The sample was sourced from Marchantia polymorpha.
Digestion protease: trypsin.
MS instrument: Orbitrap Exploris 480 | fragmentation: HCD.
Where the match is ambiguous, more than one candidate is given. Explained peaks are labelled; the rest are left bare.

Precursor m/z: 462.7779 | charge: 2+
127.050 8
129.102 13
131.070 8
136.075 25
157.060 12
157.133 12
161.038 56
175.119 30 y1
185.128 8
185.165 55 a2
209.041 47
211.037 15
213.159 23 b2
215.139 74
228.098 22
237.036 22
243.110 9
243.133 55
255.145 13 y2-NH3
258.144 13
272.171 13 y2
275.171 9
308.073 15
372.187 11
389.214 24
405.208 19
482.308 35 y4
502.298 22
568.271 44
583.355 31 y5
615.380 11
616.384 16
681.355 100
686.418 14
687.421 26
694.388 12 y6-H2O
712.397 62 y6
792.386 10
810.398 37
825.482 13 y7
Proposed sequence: VLETPIPR
Assignment confidence: 99%
Theoretical neutral mass: 923.5440 Da
Precursor mass error: -3.0 ppm
Probable second peptide in the scan: SC[+45.9877]ALINQK [z=2] - b2 237.036, y2 275.171, b3 308.073, y3 389.214, y4 502.298, y5 615.380, y6 686.418